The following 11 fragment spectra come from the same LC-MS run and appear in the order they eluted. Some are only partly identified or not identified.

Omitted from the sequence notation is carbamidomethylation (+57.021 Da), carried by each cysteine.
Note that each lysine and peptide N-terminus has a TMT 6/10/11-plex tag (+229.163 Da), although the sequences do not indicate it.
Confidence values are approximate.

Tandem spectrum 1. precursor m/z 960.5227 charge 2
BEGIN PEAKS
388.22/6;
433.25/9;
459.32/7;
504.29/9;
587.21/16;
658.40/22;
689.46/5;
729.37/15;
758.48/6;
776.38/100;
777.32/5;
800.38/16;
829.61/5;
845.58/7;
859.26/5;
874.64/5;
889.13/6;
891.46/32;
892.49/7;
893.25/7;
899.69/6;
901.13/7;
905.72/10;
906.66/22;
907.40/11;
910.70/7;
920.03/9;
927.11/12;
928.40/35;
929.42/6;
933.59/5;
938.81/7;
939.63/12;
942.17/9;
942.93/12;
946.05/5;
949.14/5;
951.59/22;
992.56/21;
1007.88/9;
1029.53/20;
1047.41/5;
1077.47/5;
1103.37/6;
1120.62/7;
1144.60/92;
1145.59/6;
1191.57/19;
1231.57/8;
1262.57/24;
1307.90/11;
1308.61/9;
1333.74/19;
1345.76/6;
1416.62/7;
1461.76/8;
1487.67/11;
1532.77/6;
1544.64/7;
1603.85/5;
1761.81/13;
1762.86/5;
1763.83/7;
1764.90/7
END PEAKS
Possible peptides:
1. SAAQAAAQTN[+0.9840]SNAAGK - 0.99
Monoisotopic mass: 1919.0114 Da
Annotation: {"b2+": 388.22, "y2+": 433.25, "b3+": 459.32, "y3+": 504.29, "b4+": 587.21, "b5+": 658.40, "y5+": 689.46, "b6+": 729.37, "y6+": 776.38, "y6+ M+1": 777.32, "b7+": 800.38, "y7+": 891.46, "y7+ M+1": 892.49, "b8+": 928.40, "b8+ M+1": 929.42, "p-H2O++": 951.59, "y8+": 992.56, "b9+": 1029.53, "y9+": 1120.62, "b10+": 1144.60, "b10+ M+1": 1145.59, "y10+": 1191.57, "b11+": 1231.57, "y11+": 1262.57, "y12+": 1333.74, "b12+": 1345.76, "b13+": 1416.62, "y13+": 1461.76, "b14+": 1487.67, "y14+": 1532.77, "b15+": 1544.64, "y15+": 1603.85}

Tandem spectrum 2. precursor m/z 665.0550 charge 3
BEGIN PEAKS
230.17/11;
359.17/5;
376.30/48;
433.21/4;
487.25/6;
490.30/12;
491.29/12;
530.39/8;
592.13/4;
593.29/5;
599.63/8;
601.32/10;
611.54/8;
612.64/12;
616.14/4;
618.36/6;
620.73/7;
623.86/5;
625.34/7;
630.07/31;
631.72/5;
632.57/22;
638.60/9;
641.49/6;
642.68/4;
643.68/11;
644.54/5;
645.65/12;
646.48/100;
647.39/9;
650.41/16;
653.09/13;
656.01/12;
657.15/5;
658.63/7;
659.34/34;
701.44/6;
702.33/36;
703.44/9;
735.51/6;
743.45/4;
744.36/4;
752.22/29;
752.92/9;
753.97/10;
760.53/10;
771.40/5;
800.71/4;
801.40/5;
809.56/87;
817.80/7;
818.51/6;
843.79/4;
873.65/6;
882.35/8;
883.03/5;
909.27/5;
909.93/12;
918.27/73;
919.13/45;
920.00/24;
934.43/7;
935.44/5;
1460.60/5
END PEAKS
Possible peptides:
1. EQGNIYKPNN[+0.9840]K - 0.60
2. EQGNIYKPN[+0.9840]NK - 0.35
Too few site-determining ions to place the modification firmly.
Annotation for the first candidate: {"b1+": 359.17, "y1+": 376.30, "b2+": 487.25, "y2+": 491.29, "y5++": 530.39, "b7++": 646.48, "p-H2O+++": 659.34, "y4+": 702.33, "y4+ M+1": 703.44, "b9++": 752.22, "y9++": 753.97, "b5+": 771.40, "b10++": 809.56, "b6+": 934.43, "b6+ M+1": 935.44}

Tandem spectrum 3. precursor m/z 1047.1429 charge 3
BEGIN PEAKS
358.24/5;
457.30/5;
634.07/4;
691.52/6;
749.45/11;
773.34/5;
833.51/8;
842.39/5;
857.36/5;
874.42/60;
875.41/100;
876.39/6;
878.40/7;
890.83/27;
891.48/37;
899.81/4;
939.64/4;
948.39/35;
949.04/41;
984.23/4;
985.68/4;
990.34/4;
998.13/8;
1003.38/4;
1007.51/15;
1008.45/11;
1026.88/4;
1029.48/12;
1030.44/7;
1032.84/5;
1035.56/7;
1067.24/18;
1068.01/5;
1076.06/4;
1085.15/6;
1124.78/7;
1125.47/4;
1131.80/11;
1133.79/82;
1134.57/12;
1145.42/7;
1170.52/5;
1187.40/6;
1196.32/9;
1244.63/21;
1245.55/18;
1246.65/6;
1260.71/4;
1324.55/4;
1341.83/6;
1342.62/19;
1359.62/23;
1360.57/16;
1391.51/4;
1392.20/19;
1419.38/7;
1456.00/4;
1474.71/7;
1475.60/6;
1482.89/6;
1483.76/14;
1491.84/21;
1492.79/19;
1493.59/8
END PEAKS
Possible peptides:
1. QVYEEEYGSSLEDDVVGDTSGYYQR and a sodium ion in place of a proton (+21.982 Da), position not fixed by the fragments - 0.90
Annotation: {"b1+": 358.24, "b2+": 457.30, "b4+": 749.45, "y6+": 773.34, "b12++": 833.51, "y7-NH3+": 857.36, "y7+": 874.42, "b5+": 878.40, "b13++": 890.83, "b14++": 948.39, "y18++": 985.68, "b15++": 998.13, "b6+": 1007.51, "b6+ M+1": 1008.45, "y9-NH3+": 1029.48, "y9-NH3+ M+1": 1030.44, "y19++ or b17-H2O++": 1067.24, "b17++": 1076.06, "y20++": 1131.80, "b18++": 1133.79, "y10+": 1145.42, "b7+": 1170.52, "y21++": 1196.32, "y11+": 1244.63, "y11+ M+1": 1245.55, "y22++": 1260.71, "y12+": 1359.62, "y12+ M+1": 1360.57, "y24++": 1391.51, "y13+": 1474.71, "y13+ M+1": 1475.60}

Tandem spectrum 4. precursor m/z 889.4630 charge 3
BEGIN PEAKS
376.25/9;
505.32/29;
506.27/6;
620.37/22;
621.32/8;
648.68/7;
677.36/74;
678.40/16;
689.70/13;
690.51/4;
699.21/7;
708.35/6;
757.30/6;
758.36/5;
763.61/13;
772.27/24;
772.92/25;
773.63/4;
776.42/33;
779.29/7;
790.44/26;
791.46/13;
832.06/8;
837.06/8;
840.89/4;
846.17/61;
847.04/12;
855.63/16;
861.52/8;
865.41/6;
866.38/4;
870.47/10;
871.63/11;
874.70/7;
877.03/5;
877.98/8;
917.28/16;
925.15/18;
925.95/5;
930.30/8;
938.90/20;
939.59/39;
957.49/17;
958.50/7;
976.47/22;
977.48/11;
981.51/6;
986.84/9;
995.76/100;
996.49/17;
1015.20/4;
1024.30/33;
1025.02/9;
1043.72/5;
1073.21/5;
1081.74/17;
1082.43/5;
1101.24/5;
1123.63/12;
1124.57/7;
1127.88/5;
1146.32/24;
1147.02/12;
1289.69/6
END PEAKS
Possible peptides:
1. EGFGHLSPTGTTEFWLGN[+0.9840]EK - 0.95
Monoisotopic mass: 2665.3430 Da
Annotation: {"y1+": 376.25, "y2+": 505.32, "y2+ M+1": 506.27, "y3+": 620.37, "y3+ M+1": 621.32, "y4+": 677.36, "y4+ M+1": 678.40, "b5+": 757.30, "b13-H2O++": 763.61, "b13++": 772.27, "y5+": 790.44, "y5+ M+1": 791.46, "b14-H2O++": 837.06, "b14++": 846.17, "y13++": 855.63, "b6+": 870.47, "b15++": 938.90, "b7+": 957.49, "y6+": 976.47, "y6+ M+1": 977.48, "b16++": 995.76, "y16++ or b17++": 1024.30, "b18++": 1081.74, "y7+": 1123.63, "y7+ M+1": 1124.57, "b19++": 1146.32}

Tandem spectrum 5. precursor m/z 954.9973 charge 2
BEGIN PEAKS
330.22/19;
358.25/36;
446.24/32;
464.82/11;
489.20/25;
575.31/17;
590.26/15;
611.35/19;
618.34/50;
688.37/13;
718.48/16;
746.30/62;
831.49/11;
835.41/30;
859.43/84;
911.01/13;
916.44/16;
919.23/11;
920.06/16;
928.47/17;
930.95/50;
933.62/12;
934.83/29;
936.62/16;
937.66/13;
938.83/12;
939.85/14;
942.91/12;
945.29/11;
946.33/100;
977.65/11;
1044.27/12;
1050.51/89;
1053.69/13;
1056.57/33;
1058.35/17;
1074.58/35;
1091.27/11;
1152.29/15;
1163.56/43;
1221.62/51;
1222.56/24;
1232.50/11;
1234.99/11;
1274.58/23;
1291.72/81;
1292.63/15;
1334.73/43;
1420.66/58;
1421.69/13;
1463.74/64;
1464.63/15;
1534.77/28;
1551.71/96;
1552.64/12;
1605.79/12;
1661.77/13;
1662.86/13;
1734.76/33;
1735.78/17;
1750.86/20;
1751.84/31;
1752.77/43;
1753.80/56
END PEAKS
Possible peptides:
1. QMEQISQFLQ[+0.9840]AAER - 0.99
Monoisotopic mass: 1907.9614 Da
Annotation: {"a1+": 330.22, "b1+": 358.25, "y4+": 446.24, "b2+": 489.20, "y5+": 575.31, "a3+": 590.26, "b3+": 618.34, "y6+": 688.37, "b4+": 746.30, "a5+": 831.49, "y7+": 835.41, "b5+": 859.43, "b6-H2O+": 928.47, "y9+": 1050.51, "b7-H2O+": 1056.57, "b7+": 1074.58, "y10+": 1163.56, "b8+": 1221.62, "b8+ M+1": 1222.56, "y11-NH3+": 1274.58, "y11+": 1291.72, "y11+ M+1": 1292.63, "b9+": 1334.73, "y12+": 1420.66, "y12+ M+1": 1421.69, "b10+": 1463.74, "b10+ M+1": 1464.63, "b11+": 1534.77, "y13+": 1551.71, "y13+ M+1": 1552.64, "b12+": 1605.79, "b13+": 1734.76, "b13+ M+1": 1735.78}

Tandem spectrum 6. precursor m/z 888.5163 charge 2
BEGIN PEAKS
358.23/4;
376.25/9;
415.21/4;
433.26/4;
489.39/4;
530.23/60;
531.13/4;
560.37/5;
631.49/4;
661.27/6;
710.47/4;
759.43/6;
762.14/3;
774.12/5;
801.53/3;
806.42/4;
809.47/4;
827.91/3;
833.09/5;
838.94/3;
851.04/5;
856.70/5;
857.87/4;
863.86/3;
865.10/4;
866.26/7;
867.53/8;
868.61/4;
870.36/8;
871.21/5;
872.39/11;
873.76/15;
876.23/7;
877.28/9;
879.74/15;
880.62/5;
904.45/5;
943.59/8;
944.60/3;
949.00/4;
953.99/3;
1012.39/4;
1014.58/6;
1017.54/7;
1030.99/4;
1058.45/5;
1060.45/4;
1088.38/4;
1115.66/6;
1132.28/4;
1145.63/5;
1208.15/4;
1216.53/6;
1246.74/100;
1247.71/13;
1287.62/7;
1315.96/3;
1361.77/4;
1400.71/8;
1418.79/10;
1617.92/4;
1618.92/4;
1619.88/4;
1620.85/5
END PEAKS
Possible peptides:
1. QGN[+0.9840]MTAALQAALK - 0.99
Monoisotopic mass: 1775.0017 Da
Annotation: {"y1+": 376.25, "b2+": 415.21, "y2+": 489.39, "b3+": 530.23, "b3+ M+1": 531.13, "y3+": 560.37, "y4+": 631.49, "b4+": 661.27, "y5+": 759.43, "y6+": 872.39, "p-H2O++": 879.74, "b7+": 904.45, "y7+": 943.59, "y7+ M+1": 944.60, "y8+": 1014.58, "b8+": 1017.54, "y9+": 1115.66, "b9+": 1145.63, "b10+": 1216.53, "y10+": 1246.74, "y10+ M+1": 1247.71, "b11+": 1287.62, "y11+": 1361.77, "b12+": 1400.71, "y12+": 1418.79}

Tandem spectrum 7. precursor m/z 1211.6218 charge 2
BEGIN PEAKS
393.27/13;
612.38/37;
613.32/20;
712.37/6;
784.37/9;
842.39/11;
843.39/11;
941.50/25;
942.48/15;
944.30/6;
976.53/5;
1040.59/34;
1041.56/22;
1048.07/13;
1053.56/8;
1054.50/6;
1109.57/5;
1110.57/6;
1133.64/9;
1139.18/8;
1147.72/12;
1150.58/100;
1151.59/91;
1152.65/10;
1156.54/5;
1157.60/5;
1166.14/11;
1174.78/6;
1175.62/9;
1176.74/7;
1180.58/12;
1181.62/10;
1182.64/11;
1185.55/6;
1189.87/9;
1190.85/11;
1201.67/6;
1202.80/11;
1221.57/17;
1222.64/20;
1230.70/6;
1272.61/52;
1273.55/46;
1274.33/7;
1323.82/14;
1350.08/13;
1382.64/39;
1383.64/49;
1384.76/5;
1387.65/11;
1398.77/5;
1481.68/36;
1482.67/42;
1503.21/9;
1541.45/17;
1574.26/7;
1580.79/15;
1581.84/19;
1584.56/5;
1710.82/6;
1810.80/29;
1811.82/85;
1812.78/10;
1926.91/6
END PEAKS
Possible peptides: none found

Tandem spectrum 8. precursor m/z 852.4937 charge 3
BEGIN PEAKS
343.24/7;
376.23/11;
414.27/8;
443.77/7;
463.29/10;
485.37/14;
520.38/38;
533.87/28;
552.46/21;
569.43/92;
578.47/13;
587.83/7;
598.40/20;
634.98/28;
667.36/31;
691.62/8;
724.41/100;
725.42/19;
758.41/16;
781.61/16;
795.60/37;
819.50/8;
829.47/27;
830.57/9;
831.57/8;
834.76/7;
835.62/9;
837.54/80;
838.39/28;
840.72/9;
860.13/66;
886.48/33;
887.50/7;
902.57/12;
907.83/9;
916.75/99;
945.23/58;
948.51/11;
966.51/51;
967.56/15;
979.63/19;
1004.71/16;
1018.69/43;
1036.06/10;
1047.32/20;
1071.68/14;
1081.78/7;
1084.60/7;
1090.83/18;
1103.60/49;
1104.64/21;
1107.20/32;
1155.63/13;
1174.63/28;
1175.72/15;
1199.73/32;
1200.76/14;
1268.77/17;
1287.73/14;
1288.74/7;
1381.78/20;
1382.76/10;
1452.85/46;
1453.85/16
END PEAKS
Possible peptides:
1. IAAICAGPTALLAHEIGFGSK - 0.99
Monoisotopic mass: 2554.4347 Da
Annotation: {"b1+": 343.24, "y1+": 376.23, "b2+": 414.27, "b7++": 443.77, "y2+": 463.29, "b3+": 485.37, "y3+": 520.38, "y8++": 552.46, "b10-H2O++": 569.43, "b10++": 578.47, "y9++": 587.83, "b4+": 598.40, "b11++": 634.98, "y4+": 667.36, "b12++": 691.62, "y5+": 724.41, "y5+ M+1": 725.42, "b5+": 758.41, "b14++": 795.60, "y6-H2O+": 819.50, "b6+": 829.47, "b6+ M+1": 830.57, "y14++": 835.62, "y6+": 837.54, "y6+ M+1": 838.39, "b15++": 860.13, "b7+": 886.48, "b7+ M+1": 887.50, "b16++": 916.75, "b17++": 945.23, "y7-H2O+": 948.51, "y7+": 966.51, "y7+ M+1": 967.56, "y17++": 979.63, "b18++": 1018.69, "y18++": 1036.06, "b19++": 1047.32, "y19++": 1071.68, "b20-H2O++": 1081.78, "b9+": 1084.60, "b20++": 1090.83, "y8+": 1103.60, "y8+ M+1": 1104.64, "y20++": 1107.20, "b10+": 1155.63, "y9+": 1174.63, "y9+ M+1": 1175.72, "b11+": 1268.77, "y10+": 1287.73, "y10+ M+1": 1288.74, "b12+": 1381.78, "b12+ M+1": 1382.76, "b13+": 1452.85, "b13+ M+1": 1453.85}

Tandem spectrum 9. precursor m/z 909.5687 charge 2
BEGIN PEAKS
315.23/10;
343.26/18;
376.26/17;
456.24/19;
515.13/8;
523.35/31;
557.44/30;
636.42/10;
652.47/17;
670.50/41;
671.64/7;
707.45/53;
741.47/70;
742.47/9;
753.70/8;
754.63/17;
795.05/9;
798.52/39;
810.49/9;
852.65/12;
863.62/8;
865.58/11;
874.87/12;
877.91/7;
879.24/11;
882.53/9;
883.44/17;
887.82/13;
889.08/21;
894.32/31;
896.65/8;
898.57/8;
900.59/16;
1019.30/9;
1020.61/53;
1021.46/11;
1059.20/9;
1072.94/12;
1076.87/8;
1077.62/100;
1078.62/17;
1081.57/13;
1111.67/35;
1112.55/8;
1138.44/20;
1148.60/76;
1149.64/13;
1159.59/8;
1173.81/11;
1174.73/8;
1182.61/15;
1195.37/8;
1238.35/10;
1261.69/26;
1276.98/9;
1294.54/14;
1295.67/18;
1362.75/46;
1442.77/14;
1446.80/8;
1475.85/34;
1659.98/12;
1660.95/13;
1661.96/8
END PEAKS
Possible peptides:
1. IITLAGPTN[+0.9840]AIFK - 0.98
Monoisotopic mass: 1817.1068 Da
Annotation: {"a1+": 315.23, "b1+": 343.26, "y1+": 376.26, "b2+": 456.24, "y2+": 523.35, "b3+": 557.44, "y3+": 636.42, "b4-H2O+": 652.47, "b4+": 670.50, "b4+ M+1": 671.64, "y4+": 707.45, "b5+": 741.47, "b5+ M+1": 742.47, "b6+": 798.52, "p-H2O++": 900.59, "y7+": 1020.61, "y7+ M+1": 1021.46, "y8+": 1077.62, "y8+ M+1": 1078.62, "b9+": 1111.67, "b9+ M+1": 1112.55, "y9+": 1148.60, "y9+ M+1": 1149.64, "b10+": 1182.61, "y10+": 1261.69, "b11+": 1295.67, "y11+": 1362.75, "b12+": 1442.77, "y12+": 1475.85}

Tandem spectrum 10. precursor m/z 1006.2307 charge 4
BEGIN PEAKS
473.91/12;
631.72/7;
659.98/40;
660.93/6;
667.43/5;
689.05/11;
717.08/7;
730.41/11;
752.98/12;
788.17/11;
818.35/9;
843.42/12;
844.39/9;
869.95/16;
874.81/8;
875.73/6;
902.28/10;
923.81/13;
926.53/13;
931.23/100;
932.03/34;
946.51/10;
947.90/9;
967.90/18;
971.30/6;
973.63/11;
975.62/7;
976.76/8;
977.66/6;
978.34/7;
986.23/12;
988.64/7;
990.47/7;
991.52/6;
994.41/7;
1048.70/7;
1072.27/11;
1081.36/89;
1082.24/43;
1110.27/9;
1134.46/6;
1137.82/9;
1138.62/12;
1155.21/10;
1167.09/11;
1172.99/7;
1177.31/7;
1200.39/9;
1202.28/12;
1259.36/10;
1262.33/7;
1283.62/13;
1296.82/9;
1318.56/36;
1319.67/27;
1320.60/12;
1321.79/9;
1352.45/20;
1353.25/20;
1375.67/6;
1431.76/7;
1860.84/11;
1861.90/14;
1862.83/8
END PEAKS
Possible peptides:
1. TQCQAWEELEDQLPNFLEELPDCPCTLTQAR as its M+1 isotope - 0.80
2. TQCQAWEELEDQLPN[+0.9840]FLEELPDCPCTLTQAR - 0.05
Either deamidation, or the instrument picked a heavier isotope.
Annotation for the first candidate: {"y8++": 473.91, "y11++": 659.98, "b4-NH3+": 730.41, "b10++": 752.98, "b5+": 818.35, "y15++": 902.28, "b13++": 931.23, "y8+": 946.51, "y16++": 975.62, "y18++": 1081.36, "b16++": 1110.27, "y19++": 1137.82, "y21++": 1259.36, "b8+": 1262.33, "y11+": 1318.56, "y11+ M+1": 1319.67, "b20++": 1352.45, "b9+": 1375.67, "y12+": 1431.76, "b13+": 1860.84, "b13+ M+1": 1861.90}

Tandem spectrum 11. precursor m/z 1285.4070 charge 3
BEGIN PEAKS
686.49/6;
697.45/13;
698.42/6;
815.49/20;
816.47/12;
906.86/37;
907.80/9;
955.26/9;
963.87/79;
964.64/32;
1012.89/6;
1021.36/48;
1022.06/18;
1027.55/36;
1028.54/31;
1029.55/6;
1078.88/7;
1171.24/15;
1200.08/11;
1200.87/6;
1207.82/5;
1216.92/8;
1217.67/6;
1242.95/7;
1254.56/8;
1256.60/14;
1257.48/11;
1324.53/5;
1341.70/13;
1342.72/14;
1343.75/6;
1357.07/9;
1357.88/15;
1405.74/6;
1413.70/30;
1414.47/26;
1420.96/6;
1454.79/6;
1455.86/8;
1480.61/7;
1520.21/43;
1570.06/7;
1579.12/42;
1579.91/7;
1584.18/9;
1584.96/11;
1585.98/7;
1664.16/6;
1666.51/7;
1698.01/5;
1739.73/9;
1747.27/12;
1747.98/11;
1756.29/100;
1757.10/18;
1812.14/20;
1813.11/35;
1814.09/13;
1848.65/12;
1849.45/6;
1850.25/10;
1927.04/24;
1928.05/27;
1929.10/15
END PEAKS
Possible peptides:
1. LPSGLPVSLLTLYLDNN[+0.9840]KISNIPDEYFK as its M+2 isotope - 0.55
2. LPSGLPVSLLTLYLDN[+0.9840]NKISNIPDEYFK as its M+2 isotope - 0.35
Annotation for the first candidate: {"y3+": 686.49, "b5+": 697.45, "b5+ M+1": 698.42, "y4+": 815.49, "y4+ M+1": 816.47, "b15++": 906.86, "b16++": 963.87, "b17++": 1021.36, "y6+": 1027.55, "y14++": 1078.88, "b18++": 1200.08, "y16-H2O++": 1207.82, "y16++": 1216.92, "y8+": 1254.56, "b19++": 1256.60, "y9+": 1341.70, "y9+ M+1": 1342.72, "b21++": 1357.07, "b22++": 1413.70, "b12+": 1420.96, "y10+": 1454.79, "y21++": 1480.61, "b25++": 1584.18, "y26-H2O++": 1698.01, "y11+ or b15+": 1812.14, "y12+": 1927.04, "y12+ M+1": 1928.05}

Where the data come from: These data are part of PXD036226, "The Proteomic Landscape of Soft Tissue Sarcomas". The biological material was derived from Homo sapiens. Proteomic profiling of formalin-fixed paraffin-embedded tumour specimens from 321 soft tissue sarcoma patients across 11 histological subtypes, to find molecular subgroups and prognostic signatures. Samples were multiplexed with TMT 11-plex alongside a pooled reference channel and fractionated, so each run holds a mix of patients. Sample details: material: formalin-fixed paraffin-embedded tumour tissue; clinical group: soft tissue sarcoma; mixed: 10 sarcoma patient samples plus pooled reference; fraction: high-pH fraction 04. The peptides result from digestion with trypsin. Fragment spectra were generated by CID and measured on Orbitrap Fusion Lumos. Low-resolution MS/MS; allow 0.5 m/z on fragment masses.